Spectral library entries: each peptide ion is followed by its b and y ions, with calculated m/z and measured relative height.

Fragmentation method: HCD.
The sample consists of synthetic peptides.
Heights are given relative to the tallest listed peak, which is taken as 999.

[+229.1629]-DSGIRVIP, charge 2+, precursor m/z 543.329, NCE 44
116.071;320 "y1"
229.155;50 "y2"
345.197;220 "b1"
379.722;999 "b5++"
429.256;190 "b6++"
432.229;70 "b2"
484.324;30 "y4"
485.798;130 "b7++"
489.251;559 "b3"
602.335;250 "b4"
654.430;40 "y6"
857.504;30 "b6"

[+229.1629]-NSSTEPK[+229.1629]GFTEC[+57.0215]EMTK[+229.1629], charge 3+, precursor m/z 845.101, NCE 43
344.213;649 "b1"
376.276;999 "y1"
431.245;320 "b2"
477.323;430 "y2"
518.277;450 "b3"
601.843;120 "b7++"
608.364;270 "y3"
619.325;330 "b4"
630.353;80 "b8++"
703.888;90 "b9++"
737.406;100 "y4"
748.367;669 "b5"
754.411;90 "b10++"
845.420;330 "b6"
893.468;160 "y11++"
897.437;130 "y5"

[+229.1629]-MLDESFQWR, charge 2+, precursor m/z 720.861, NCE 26
175.119;380 "y1"
361.211;370 "b1"
474.295;170 "b2"
589.322;999 "b3"
636.325;50 "y4"
718.364;310 "b4"
723.357;350 "y5"
805.396;240 "b5"
852.400;969 "y6"
952.465;250 "b6"
967.427;290 "y7"
1080.523;989 "b7"
1266.603;150 "b8"

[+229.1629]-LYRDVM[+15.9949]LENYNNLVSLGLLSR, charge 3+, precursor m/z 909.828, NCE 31
175.119;143 "y1"
375.235;143 "y3"
389.226;428 "b4++"
545.341;285 "y5"
633.342;285 "b8++"
690.363;285 "b9++"
745.457;999 "y7"
771.895;143 "b10++"
828.916;285 "b11++"
844.525;856 "y8"
885.938;428 "b12++"
942.480;428 "b13++"
957.609;285 "y9"
992.014;285 "b14++"
1071.652;285 "y10"
1185.695;428 "y11"

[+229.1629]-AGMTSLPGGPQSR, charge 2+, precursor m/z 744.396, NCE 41
175.119;599 "y1"
262.151;80 "y2"
301.207;529 "b1"
358.229;430 "b2"
487.262;140 "y4"
489.269;350 "b3"
544.284;130 "y5"
590.317;360 "b4"
601.305;90 "y6"
677.349;999 "b5"
698.358;679 "y7"
790.433;480 "b6"
811.442;130 "y8"
898.474;180 "y9"
944.507;110 "b8"
999.522;140 "y10"
1001.529;110 "b9"
1130.562;70 "y11"
1187.584;180 "y12"